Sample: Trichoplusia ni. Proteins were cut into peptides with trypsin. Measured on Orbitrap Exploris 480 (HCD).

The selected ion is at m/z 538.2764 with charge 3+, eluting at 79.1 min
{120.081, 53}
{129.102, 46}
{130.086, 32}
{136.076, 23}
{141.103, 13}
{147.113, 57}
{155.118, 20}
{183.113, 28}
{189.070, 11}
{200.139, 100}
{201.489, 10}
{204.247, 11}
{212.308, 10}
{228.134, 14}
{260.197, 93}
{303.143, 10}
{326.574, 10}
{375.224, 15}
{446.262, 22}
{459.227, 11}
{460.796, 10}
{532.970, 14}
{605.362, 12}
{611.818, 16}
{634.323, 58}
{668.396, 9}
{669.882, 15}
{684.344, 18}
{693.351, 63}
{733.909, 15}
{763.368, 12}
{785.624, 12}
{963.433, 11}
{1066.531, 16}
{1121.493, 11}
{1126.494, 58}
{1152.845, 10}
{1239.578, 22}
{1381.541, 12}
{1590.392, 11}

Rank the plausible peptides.
NLYRVGFEGMADLK
Chance of being right: 99%

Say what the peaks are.
120.081 [Imm-F], 129.102 [y1-H2O], 130.086 [y1-NH3], 136.076 [Imm-Y], 147.113 [y1], 189.070 [int GM], 200.139 [a2], 228.134 [b2], 260.197 [y2], 375.224 [y3], 446.262 [y4], 611.818 [y11²⁺], 634.323 [y6], 684.344 [y12-H2O²⁺], 693.351 [y12²⁺], 763.368 [y7], 1066.531 [y10]

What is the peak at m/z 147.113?
The m/z 147.113 peak is y1, meaning the last residue (K), charge 1+.

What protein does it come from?
RING-type E3 ubiquitin transferase (LOC113493467, A0A7E5VG57), residues 211 to 224.

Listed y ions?
y1, y2, y3, y4, y6, y7, y10, y11 and y12.

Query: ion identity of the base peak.
Identity of m/z 200.139: a2 - the first 2 residues (NL), charge 1+, minus CO.